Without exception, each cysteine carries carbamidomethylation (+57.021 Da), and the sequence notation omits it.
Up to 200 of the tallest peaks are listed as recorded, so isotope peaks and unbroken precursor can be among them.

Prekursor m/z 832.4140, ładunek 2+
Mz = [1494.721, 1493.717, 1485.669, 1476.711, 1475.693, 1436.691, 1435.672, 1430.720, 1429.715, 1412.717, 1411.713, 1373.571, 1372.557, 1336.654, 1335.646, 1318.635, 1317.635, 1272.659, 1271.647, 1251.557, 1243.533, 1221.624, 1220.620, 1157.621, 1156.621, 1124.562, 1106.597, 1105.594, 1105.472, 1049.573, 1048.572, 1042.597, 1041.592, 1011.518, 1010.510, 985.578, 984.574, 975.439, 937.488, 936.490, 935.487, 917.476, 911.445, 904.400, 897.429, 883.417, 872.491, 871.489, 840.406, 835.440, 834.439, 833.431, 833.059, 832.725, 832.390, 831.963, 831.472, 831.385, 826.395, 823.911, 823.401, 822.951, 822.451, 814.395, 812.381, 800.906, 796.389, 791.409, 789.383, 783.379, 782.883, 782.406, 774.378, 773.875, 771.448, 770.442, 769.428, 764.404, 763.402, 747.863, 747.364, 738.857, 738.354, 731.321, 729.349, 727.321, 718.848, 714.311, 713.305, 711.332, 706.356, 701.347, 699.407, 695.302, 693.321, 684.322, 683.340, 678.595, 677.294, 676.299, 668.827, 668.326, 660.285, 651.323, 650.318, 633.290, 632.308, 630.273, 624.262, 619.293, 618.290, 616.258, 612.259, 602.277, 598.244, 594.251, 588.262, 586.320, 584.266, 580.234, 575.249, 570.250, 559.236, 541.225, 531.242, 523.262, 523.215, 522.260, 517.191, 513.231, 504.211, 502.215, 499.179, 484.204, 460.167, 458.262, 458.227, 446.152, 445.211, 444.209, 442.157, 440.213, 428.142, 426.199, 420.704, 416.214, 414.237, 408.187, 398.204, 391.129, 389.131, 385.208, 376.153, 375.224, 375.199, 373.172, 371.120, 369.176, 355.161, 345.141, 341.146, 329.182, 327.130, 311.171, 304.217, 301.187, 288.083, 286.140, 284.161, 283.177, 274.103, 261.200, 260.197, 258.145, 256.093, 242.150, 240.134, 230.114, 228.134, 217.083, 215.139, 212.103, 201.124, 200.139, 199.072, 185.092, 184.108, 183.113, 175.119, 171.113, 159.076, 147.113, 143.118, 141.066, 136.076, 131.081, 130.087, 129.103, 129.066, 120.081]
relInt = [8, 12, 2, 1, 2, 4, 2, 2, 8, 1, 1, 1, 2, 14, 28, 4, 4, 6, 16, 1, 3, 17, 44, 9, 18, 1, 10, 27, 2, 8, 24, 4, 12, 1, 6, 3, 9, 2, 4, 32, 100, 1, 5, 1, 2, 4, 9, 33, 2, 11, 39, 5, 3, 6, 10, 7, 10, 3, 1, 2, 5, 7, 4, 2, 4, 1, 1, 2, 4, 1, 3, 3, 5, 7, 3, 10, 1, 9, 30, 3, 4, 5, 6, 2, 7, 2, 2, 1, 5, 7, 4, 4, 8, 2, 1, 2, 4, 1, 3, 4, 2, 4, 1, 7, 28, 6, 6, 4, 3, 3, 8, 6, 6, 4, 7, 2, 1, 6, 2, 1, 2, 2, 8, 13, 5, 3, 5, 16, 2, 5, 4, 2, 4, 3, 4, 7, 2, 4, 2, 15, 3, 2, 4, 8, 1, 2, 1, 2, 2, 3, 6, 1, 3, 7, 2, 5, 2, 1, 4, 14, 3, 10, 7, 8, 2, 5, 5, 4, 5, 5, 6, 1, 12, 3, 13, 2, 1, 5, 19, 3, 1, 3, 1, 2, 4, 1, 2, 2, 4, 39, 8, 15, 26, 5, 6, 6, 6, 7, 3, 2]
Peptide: VAGTDN(deam)GITALQM(ox)DIK
How sure: 0.99
Elemental formula: C69H118N18O27S
Calculated monoisotopic mass: 1662.8135 Da
Mass error: -0.0 ppm
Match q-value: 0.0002
From protein: Polyribonucleotide nucleotidyltransferase (pnp, Q0KCT4)
Position in protein: 497-512
Species: Cupriavidus necator
Measured neutral mass: 1662.813 Da
Order not shown by the fragments: none
Assignments:
y1 147.11
y2 260.20
y3 375.22
y4 522.26
y5 650.32
y6 763.40
y7 834.44
y8 935.49
y9 1048.57
y10 1105.59
y11 1220.62
y12 1335.65
y12^2 668.33
y13 1436.69
y13^2 718.85
y14 1493.72
y14^2 747.36
y15^2 782.88
b2 171.11
b3 228.13
b4 329.18
b5 444.21
b6 559.24
b7 616.26
b8 729.35
y1-H2O 129.10
y1-NH3 130.09
y4-CH4SO 458.26
y5-CH4SO 586.32
y5-H2O 632.31
y5-NH3 633.29
y6-CH4SO 699.41
y7-CH4SO 770.44
y8-CH4SO 871.49
y8-H2O 917.48
y9-CH4SO 984.57
y10-CH4SO 1041.59
y11-CH4SO 1156.62
y12-CH4SO 1271.65
y12-H2O 1317.64
y14-CH4SO 1429.72
y14-H2O 1475.69
y14-H2O^2 738.35
y15-H2O^2 773.88
b4-H2O 311.17
b5-H2O 426.20
b6-H2O 541.23
b7-H2O 598.24
b8-H2O 711.33
b9-H2O 812.38
b10-H2O 883.42
b12-H2O 1124.56
a2 143.12
a3 200.14
a4 301.19
a5 416.21
a6 531.24
a7 588.26
a8 701.35
p-H2O^2 823.40
internal-AG 129.07
internal-GT-CO 131.08
internal-GT-H2O 141.07
internal-GT 159.08
internal-TD-H2O 199.07
internal-AGT-H2O 212.10
internal-IT 215.14
internal-TD 217.08
internal-AGT 230.11
internal-LQ 242.15
internal-GTD-H2O 256.09
internal-GTD 274.10
internal-N(deam)GI 286.14
internal-DN(deam)G 288.08
internal-AGTD 345.14
internal-M(ox)DI 376.15
internal-GTDN(deam) 389.13
internal-QM(ox)D 391.13
internal-TALQ 414.24
internal-LQM(ox)D 504.21
y2 iso1 261.20
b5 iso1 445.21
y4 iso1 523.26
y5 iso1 651.32
y12^2 iso1 668.83
y14-H2O^2 iso1 738.86
y14^2 iso1 747.86
y6 iso1 764.40
y7-CH4SO iso1 771.45
y15-H2O^2 iso1 774.38
y15^2 iso1 783.38
y7 iso1 835.44
y8-CH4SO iso1 872.49
y8 iso1 936.49
y8 iso2 937.49
y9-CH4SO iso1 985.58
y10-CH4SO iso1 1042.60
y9 iso1 1049.57
y10 iso1 1106.60
y11-CH4SO iso1 1157.62
y11 iso1 1221.62
y12-CH4SO iso1 1272.66
y12-H2O iso1 1318.64
y12 iso1 1336.65
y14-CH4SO iso1 1430.72
y14 iso1 1494.72

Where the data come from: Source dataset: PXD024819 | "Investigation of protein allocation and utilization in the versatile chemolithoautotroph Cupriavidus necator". The sample material stems from Cupriavidus necator H16. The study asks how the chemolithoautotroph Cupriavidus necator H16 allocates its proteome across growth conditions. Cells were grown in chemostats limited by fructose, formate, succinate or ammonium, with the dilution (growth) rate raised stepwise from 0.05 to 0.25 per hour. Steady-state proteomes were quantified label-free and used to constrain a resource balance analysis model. Experimental condition: strain: H16 (DSM 428); genome: GCA_000009285.2; material: whole cells; setting: chemostat steady state; medium: minimal medium, ammonium limitation (fructose carbon source); dilution rate: 0.25 per hour. Proteins were proteolysed with trypsin. Note that the data were acquired on Q Exactive HF with HCD fragmentation.